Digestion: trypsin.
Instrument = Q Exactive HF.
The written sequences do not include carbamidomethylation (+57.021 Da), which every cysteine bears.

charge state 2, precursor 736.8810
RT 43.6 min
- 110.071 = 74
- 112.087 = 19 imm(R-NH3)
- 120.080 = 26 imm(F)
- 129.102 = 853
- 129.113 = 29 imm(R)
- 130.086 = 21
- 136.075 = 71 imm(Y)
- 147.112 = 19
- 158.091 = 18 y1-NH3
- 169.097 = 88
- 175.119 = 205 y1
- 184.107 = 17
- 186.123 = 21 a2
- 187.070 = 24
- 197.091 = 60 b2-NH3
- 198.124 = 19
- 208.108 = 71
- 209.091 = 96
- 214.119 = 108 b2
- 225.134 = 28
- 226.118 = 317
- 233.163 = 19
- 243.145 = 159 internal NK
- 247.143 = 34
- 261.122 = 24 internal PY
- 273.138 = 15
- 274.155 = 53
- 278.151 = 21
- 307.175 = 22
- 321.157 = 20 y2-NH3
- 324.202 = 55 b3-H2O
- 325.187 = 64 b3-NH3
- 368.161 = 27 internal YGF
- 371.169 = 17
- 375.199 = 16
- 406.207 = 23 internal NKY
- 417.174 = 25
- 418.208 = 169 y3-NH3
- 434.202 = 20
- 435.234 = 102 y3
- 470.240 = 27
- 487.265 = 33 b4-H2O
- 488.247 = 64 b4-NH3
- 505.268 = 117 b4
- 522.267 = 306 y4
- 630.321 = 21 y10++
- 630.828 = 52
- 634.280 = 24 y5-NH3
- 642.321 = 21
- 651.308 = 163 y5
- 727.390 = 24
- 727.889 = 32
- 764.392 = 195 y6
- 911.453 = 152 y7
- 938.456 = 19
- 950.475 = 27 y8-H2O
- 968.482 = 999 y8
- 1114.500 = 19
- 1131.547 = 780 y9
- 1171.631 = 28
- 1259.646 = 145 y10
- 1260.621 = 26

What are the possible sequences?
VNKYGFIESPYR (firm)

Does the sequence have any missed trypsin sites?
Cleavage was missed after K3, for a total of 1.

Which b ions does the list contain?
b2 and b4.